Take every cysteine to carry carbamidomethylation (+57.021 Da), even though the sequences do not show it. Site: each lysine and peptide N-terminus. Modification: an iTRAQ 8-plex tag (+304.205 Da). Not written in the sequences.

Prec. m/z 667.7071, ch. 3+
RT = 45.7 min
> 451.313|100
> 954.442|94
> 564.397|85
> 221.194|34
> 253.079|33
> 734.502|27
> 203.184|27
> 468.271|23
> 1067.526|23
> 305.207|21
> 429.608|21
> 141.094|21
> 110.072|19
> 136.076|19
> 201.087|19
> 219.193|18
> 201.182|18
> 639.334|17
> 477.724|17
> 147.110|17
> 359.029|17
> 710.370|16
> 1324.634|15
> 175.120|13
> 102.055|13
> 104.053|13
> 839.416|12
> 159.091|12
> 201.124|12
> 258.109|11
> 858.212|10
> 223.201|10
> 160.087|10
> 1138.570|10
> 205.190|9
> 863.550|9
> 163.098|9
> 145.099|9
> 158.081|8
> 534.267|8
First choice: YGNAEDIAEGIIK 99%
Modifications: only the fixed ones | Molecular formula: C75[13C]14H145N21[15N]2O28 | Calculated monoisotopic mass: 2000.1040 Da | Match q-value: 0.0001 | Source protein: Uncharacterized protein (C7M84_022289, A0A3R7MS62) | Residues: 60-72 | Organism: Penaeus vannamei | Neutral mass: 2000.099 Da
Fragment assignments:
> 451.313|100 y1
> 954.442|94 b6
> 564.397|85 y2
> 221.194|34 ?
> 253.079|33 ?
> 734.502|27 y4
> 203.184|27 ?
> 468.271|23 b1
> 1067.526|23 b7
> 305.207|21 ?
> 429.608|21 ?
> 141.094|21 ?
> 110.072|19 ?
> 136.076|19 Y immonium
> 201.087|19 internal-AE
> 219.193|18 ?
> 201.182|18 ?
> 639.334|17 b3
> 477.724|17 ?
> 147.110|17 ?
> 359.029|17 ?
> 710.370|16 b4
> 1324.634|15 b10
> 175.120|13 ?
> 102.055|13 E immonium
> 104.053|13 ?
> 839.416|12 b5
> 159.091|12 ?
> 201.124|12 ?
> 258.109|11 internal-AEG
> 858.212|10 ?
> 223.201|10 ?
> 160.087|10 ?
> 1138.570|10 b8
> 205.190|9 ?
> 863.550|9 y5
> 163.098|9 ?
> 145.099|9 ?
> 158.081|8 ?
> 534.267|8 ?

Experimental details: The sample derives from Penaeus vannamei. Sample conditions: material: hepatopancreas; treatment: white spot syndrome virus infection; time: 12 h post infection. Proteolysis: trypsin. The spectra were recorded on Q Exactive HF.